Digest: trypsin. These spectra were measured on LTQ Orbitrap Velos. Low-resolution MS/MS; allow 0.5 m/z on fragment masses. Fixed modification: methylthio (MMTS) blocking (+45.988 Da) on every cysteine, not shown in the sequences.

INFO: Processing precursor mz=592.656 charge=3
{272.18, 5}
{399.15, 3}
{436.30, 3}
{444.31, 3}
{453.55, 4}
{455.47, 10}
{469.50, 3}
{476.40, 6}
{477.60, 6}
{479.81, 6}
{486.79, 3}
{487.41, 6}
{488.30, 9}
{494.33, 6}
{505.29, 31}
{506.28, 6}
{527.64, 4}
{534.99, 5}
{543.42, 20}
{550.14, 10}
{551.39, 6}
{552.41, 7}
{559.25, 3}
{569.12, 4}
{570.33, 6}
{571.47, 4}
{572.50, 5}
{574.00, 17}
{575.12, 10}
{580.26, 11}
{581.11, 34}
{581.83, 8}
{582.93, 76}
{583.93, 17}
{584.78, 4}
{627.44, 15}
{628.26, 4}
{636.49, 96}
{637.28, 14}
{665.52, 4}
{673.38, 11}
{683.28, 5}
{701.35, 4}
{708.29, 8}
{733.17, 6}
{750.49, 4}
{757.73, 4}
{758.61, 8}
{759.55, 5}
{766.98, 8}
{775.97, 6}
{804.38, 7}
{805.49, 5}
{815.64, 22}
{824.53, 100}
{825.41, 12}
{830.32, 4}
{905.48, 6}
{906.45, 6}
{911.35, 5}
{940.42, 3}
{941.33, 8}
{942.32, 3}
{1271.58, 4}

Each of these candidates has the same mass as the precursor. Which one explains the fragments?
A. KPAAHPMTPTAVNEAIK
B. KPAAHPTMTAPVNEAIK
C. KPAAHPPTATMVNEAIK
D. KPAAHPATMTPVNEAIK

The answer is KPAAHPPTATMVNEAIK, option C.

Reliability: very strong, 99%
What each peak is: y5 (574.00); y6 (673.38); y7 (804.38); y8 (905.48); y12 (1271.58); y12(2+) (636.49); y15(2+) (775.97); y16(2+) (824.53); y16(3+) (550.14); b5 (505.29); b9(2+) (436.30); b10(2+) (486.79); b11(2+) (552.41); y12-18(2+) (627.44); y15-18(2+) (766.98); b11-18(2+) (543.42); b16(2+) or y16-18(2+) (815.64); b5 iso1 (506.28)